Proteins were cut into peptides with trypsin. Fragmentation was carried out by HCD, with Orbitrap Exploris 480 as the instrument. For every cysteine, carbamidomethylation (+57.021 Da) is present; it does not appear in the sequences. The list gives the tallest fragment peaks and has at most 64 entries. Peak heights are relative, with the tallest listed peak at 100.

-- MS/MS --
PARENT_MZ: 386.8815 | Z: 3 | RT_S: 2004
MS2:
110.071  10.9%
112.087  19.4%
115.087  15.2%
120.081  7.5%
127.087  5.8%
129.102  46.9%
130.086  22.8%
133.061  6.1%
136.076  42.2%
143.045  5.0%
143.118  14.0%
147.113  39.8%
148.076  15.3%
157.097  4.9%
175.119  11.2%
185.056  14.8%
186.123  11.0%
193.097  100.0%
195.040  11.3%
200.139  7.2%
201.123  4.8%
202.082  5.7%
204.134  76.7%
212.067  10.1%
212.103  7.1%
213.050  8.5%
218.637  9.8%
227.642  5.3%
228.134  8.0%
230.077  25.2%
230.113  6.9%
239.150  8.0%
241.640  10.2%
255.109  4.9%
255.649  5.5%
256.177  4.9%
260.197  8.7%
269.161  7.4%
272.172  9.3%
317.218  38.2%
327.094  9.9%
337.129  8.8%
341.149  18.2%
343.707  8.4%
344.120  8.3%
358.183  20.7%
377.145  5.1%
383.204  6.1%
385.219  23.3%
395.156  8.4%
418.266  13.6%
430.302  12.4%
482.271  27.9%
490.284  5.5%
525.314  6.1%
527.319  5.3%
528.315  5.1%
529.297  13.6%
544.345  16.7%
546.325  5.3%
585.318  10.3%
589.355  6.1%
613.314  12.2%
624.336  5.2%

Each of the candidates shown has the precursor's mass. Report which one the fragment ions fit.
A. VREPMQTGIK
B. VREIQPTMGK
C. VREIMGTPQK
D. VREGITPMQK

Option A. Matching b and y ions: 10 for A, 4 for B, 3 for C and 3 for D.

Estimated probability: 99%
Marked peaks:
m/z 129.102: y1-H2O
m/z 147.113: y1
m/z 317.218: y3
m/z 482.271: b4
m/z 385.219: b3
m/z 130.086: y1-NH3
m/z 112.087: imm. R-NH3
m/z 418.266: y4
m/z 529.297: y5-NH3
m/z 613.314: b5
m/z 585.318: a5
m/z 241.640: b4(2+)
m/z 260.197: y2
m/z 239.150: b2-NH3
m/z 120.081: b2-NH3(2+)
m/z 383.204: internal REP
m/z 546.325: y5
m/z 528.315: y5-H2O
m/z 256.177: b2
m/z 201.123: y4-NH3(2+)